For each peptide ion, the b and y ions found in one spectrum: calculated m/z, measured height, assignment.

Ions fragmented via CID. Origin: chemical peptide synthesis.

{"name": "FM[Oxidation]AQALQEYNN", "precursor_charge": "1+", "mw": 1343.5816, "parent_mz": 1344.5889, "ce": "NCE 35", "mz": [410.1670,494.2068,539.2096,565.2439,667.2682,678.3279,780.3522,806.3865,851.3893,935.4291,979.4479,1050.4851,1098.4924,1197.5205,1212.5354], "h": [100,800,100,400,1801,2400,1801,3999,1600,4399,1100,2400,8501,400,10000], "annotation": ["y3","b4","y4","b5","y5","b6","y6","b7","y7","b8","y8","y9","b9","y10","b10"]}

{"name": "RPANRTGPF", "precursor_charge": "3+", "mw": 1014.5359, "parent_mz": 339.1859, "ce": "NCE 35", "mz": [254.1611,263.1390,298.1748,320.1605,325.1983,348.6986,377.2094,381.6983,421.2082,425.7357], "h": [300,700,1899,300,100,900,10000,500,700,1100], "annotation": ["b2","y2","b5^2+","y3","b3","b6^2+","b7^2+","y7^2+","y4","b8^2+"]}

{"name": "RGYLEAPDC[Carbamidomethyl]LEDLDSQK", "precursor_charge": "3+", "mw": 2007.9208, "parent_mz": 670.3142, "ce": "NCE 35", "mz": [275.1714,310.1635,345.6821,353.1743,362.2034,394.2085,417.6956,451.7220,474.2376,477.2303,490.2773,531.7373,554.2530,588.2793,590.3144,619.3198,652.8006,660.2928,690.3569,695.8114,705.3414,710.3141,760.3327,766.8561,816.8747,824.3696,834.3840,867.8856,902.4366,931.9149,947.4680,1062.4673,1107.4987,1175.5514,1222.5256,1319.5784,1419.6208], "h": [300,100,600,100,2800,300,700,300,700,5698,800,2000,1200,8999,1700,3701,7300,9302,10000,2500,6602,3999,400,7500,1600,6899,8599,1801,1000,3000,1600,1600,400,900,300,400,200], "annotation": ["y2","b5^2+","b6^2+","y6^2+","y3","b7^2+","y7^2+","b8^2+","y8^2+","y4","b4","b9^2+","y9^2+","b10^2+","y5","b5","b11^2+","y11^2+","b6","y12^2+","y6","b12^2+","y13^2+","b13^2+","y14^2+","b14^2+","y7","b15^2+","b8","b16^2+","y8","b9","y9","b10","y10","y11","b12"]}

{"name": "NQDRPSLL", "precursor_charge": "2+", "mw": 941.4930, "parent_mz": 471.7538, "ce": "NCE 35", "mz": [243.1088,245.1860,257.6221,293.1896,332.2180,349.6645,358.1357,406.2065,414.7323,429.2708,514.2368,585.3719,611.2896,698.3217,700.3988,811.4057,828.4574], "h": [1600,800,200,200,200,500,2400,10000,5898,1200,1000,800,100,800,1600,1400,300], "annotation": ["b2","y2","b4^2+","y5^2+","y3","b6^2+","b3","b7^2+","y7^2+","y4","b4","y5","b5","b6","y6","b7","y7"]}

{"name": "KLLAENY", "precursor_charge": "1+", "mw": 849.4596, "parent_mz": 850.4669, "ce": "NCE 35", "mz": [296.1241,355.2704,425.1667,426.3075,496.2038,555.3501,609.2878,669.3930,722.3719], "h": [700,1500,700,3601,1100,10000,2600,5098,2500], "annotation": ["y2","b3","y3","b4","y4","b5","y5","b6","y6"]}

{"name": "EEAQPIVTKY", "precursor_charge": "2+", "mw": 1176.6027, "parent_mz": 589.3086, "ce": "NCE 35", "mz": [182.0812,259.0925,310.1761,312.1918,330.1296,411.2238,458.1881,460.2660,498.7717,510.2922,623.3763,668.3250,720.4291,767.3934,848.4876,868.4411,919.5247,996.5360], "h": [300,300,1700,1500,300,3401,600,200,300,2300,200,400,10000,1100,300,800,800,300], "annotation": ["y1","b2","y2","y5^2+","b3","y3","b4","y8^2+","b9^2+","y4","y5","b6","y6","b7","y7","b8","y8","b9"]}

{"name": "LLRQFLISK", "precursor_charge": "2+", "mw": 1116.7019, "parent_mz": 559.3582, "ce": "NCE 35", "mz": [227.1754,234.1448,329.7054,347.2289,383.2765,386.2474,442.7895,446.2742,460.3130,486.3055,502.8162,511.3351,607.3813,658.4035,735.4399,771.4875,884.5717,891.5411,971.6036], "h": [200,2900,300,1000,500,400,200,500,500,500,400,400,300,1200,400,4399,10000,400,2800], "annotation": ["b2","y2","b5^2+","y3","b3","b6^2+","b7^2+","y7^2+","y4","b8^2+","y8^2+","b4","y5","b5","y6","b6","b7","y7","b8"]}

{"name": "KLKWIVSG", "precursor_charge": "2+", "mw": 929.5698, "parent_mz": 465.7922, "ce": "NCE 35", "mz": [163.0713,242.1863,262.1397,335.2260,375.2238,384.7602,401.7447,428.2762,556.3606,561.3031,669.4446,689.3981,768.5131,802.4822], "h": [4153,1230,1384,154,461,5386,615,2307,923,923,2922,2615,10000,4307], "annotation": ["y2","b2","y3","b5^2+","y4","b6^2+","y7^2+","b7^2+","b4","y5","b5","y6","b6","y7"]}

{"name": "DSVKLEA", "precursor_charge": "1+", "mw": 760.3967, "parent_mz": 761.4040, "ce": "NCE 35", "mz": [302.1347,430.2296,460.2766,543.3137,559.3450,646.3770,672.3563], "h": [500,2700,1899,8101,1100,1500,10000], "annotation": ["b3","b4","y4","b5","y5","y6","b6"]}

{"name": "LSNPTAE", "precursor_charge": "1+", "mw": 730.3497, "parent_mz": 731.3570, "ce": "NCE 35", "mz": [219.0975,320.1452,412.2191,417.1980,513.2667,531.2409,584.3038,618.2729], "h": [100,300,200,10000,1600,3000,7500,200], "annotation": ["y2","y3","b4","y4","b5","y5","b6","y6"]}